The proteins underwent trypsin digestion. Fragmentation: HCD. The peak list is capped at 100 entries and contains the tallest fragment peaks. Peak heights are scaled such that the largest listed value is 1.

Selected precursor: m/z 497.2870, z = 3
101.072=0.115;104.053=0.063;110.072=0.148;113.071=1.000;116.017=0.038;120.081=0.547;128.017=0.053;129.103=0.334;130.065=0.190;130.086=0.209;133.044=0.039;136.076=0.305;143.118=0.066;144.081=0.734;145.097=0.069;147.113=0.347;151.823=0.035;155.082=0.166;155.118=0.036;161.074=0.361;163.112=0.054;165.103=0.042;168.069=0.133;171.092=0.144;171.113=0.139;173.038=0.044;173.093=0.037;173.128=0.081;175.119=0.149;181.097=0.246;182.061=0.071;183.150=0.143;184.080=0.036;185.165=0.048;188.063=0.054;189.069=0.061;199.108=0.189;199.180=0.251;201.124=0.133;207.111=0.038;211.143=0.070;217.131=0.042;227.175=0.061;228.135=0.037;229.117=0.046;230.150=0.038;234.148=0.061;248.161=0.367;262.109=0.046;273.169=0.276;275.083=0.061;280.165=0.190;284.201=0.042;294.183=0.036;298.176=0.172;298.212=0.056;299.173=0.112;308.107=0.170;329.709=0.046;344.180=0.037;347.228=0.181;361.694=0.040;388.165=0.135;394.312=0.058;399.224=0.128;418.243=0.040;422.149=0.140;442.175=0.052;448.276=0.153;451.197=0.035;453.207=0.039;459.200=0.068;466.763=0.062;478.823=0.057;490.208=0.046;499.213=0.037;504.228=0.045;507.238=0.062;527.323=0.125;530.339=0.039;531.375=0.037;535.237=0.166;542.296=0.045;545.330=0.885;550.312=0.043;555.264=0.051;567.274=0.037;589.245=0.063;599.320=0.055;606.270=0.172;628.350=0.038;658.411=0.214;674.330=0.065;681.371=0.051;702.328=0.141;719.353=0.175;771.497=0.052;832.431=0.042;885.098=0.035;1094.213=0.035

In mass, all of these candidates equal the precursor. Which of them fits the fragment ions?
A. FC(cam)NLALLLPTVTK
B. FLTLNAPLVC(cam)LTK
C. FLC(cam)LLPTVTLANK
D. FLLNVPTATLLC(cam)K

Choice A (FC(cam)NLALLLPTVTK).

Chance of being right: 0.99
Peak annotations: {"immonium F": 120.08, "y1-H2O+": 129.10, "y1-NH3+": 130.09, "immonium C(cam)": 133.04, "y1+": 147.11, "y2-H2O+": 230.15, "y2+": 248.16, "y5++": 273.17, "int(PTV-H2O)": 280.17, "int(PTV)": 298.18, "int(LAL)": 298.21, "int(NLA)": 299.17, "b2+": 308.11, "y6++": 329.71, "y3+": 347.23, "int(C(cam)NL)": 388.17, "int(PTVT)": 399.22, "b3+": 422.15, "y4+": 448.28, "int(C(cam)NLA)": 459.20, "a4+": 507.24, "y5-H2O+": 527.32, "b4+": 535.24, "y5+": 545.33, "b5-NH3+": 589.25, "b5+": 606.27, "y6+": 658.41, "b6-NH3+": 702.33, "b6+": 719.35, "y7+": 771.50, "b7+": 832.43}